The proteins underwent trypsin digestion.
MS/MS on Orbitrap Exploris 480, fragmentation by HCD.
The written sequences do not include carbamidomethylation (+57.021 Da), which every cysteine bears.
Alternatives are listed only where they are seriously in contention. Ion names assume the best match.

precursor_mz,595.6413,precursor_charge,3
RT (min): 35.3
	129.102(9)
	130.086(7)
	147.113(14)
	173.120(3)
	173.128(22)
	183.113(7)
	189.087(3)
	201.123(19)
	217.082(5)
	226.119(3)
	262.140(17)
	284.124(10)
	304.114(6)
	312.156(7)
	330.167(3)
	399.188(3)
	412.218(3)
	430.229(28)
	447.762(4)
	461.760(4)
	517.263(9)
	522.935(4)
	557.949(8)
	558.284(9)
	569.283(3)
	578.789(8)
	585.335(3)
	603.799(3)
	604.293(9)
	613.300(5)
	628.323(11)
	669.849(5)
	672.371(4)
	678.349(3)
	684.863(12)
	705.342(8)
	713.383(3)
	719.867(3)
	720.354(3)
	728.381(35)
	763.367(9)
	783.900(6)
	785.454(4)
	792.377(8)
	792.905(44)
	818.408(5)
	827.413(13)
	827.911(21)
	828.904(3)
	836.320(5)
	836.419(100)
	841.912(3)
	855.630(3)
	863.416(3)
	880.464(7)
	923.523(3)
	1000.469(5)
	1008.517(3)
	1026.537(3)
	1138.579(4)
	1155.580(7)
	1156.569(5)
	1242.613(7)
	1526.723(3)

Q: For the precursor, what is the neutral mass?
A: Neutral mass = 3 × (m/z − 1.00728) = 1783.902 Da.

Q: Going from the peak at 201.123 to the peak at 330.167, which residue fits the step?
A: The difference is 129.044, which corresponds to glutamate (E), residue mass 129.043.

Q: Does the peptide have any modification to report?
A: No reportable modification.

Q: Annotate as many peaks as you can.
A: 147.113 y1 +K, 262.140 y2 +D, 430.229 y4 +PA, 517.263 y5 +S, 604.293 y6 +S, 705.342 y7 +T, 792.377 y8 +S, 863.416 y9 +A, 1000.469 y10 +H, 1156.569 y11 +R, 578.789 y11 2+, 628.323 y12 2+ +V, 684.863 y13 2+ +L, 728.381 y14 2+ +S, 792.905 y15 2+ +E, 836.419 y16 2+ +S, 557.949 y16 3+, 201.123 b2 +IS, 330.167 b3 +E, 785.454 b7, 461.760 b8 2+ +H, 678.349 b13 2+, 129.102 y1-H2O, 130.086 y1-NH3, 412.218 y4-H2O, 719.867 y14-NH3 2+, 783.900 y15-H2O 2+, 827.413 y16-H2O 2+, 827.911 y16-NH3 2+, 183.113 b2-H2O, 312.156 b3-H2O, 399.188 b4-H2O, 173.128 a2, 189.087 internal-ST, 217.082 internal-SE, 284.124 internal-PAD, 304.114 internal-SES, 558.284 y16 3+ iso1

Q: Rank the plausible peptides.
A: ISESLVRHASTSSPADK (99%)